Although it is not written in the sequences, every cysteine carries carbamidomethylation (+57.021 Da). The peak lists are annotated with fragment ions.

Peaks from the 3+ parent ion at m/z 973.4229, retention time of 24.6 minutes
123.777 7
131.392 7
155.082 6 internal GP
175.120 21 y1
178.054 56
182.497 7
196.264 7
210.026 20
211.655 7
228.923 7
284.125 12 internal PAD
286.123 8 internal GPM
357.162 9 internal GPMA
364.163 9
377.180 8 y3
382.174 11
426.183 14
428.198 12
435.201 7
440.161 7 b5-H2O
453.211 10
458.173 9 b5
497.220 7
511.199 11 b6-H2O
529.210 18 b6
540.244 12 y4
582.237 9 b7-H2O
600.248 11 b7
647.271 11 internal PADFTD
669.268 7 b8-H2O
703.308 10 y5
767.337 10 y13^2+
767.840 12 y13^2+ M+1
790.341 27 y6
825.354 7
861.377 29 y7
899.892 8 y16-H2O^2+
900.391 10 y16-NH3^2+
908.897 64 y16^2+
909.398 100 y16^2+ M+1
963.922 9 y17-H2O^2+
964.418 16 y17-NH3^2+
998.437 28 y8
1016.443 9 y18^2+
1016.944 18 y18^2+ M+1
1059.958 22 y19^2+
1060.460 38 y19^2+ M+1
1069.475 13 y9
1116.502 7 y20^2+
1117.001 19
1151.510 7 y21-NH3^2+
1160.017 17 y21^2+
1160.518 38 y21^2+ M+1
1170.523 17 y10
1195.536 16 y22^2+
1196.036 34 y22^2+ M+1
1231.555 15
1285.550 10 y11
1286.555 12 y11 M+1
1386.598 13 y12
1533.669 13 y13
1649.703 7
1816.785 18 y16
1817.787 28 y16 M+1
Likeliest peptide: GDGPMAASLSSQPADFTDTAHASYYSDR
Match probability: 99%
Precursor error: +0.3 ppm; Intensity explained: 78%; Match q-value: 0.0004; Taxon: Kuenenia stuttgartiensis; Observed mass: 2917.247 Da; Stretches of unproven order: G1-M5, S11-Q12, P13-D15, S26-D27

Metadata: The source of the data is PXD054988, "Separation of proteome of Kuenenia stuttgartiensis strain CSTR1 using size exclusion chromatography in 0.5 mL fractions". The sample comes from Candidatus Kuenenia stuttgartensis. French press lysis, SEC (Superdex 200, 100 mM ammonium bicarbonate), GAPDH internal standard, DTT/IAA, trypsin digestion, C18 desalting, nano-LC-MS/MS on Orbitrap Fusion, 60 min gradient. Conditions of this sample: run type: fraction series; strain: CSTR1; material: cell extract; extract: size exclusion fraction F18 (0.5 mL); fraction: F18. The digesting enzyme was trypsin. Fragmentation: HCD; instrument: Orbitrap Fusion.